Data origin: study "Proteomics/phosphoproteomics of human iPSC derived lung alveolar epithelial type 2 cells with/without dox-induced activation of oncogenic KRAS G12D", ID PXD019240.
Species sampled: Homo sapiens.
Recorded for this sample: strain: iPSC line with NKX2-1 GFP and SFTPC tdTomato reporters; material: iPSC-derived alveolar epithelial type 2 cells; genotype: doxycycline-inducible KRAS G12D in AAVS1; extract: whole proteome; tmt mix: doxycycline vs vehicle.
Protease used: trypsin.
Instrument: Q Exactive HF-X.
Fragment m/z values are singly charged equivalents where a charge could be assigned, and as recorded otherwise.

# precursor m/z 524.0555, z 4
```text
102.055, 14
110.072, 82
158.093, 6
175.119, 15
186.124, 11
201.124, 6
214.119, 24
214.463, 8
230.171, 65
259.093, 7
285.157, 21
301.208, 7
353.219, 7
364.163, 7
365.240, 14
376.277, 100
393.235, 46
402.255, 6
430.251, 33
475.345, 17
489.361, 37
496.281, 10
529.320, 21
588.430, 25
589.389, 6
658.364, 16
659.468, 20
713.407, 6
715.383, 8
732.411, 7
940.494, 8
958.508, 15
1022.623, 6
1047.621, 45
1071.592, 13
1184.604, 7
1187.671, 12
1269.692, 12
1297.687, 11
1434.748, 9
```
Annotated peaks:
102.055  immonium E
110.072  immonium H
230.171  whole tag
364.163  internal PEH
376.277  y1
489.361  y2
588.430  y3
659.468  y4
940.494  b7-H2O
958.508  b7
1022.623  y7
1071.592  b8
1269.692  a10
1297.687  b10
1434.748  b11
Ranked matches:
1. AEVEGK[+229.1629]DLPEHAVLK[+229.1629] 0.99
Formula: C88[13C]8H159N21[15N]2O28
Theoretical neutral mass: 2092.1934 Da
Mass error: -0.2 ppm
Cleavages seen: 7 of 14
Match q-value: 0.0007
From protein: Heterogeneous nuclear ribonucleoprotein U (HNRNPU, Q00839)
Residues: 621-635
Protein's organism: Homo sapiens
Order not fixed by the main ion series: A1-D7, P9-E10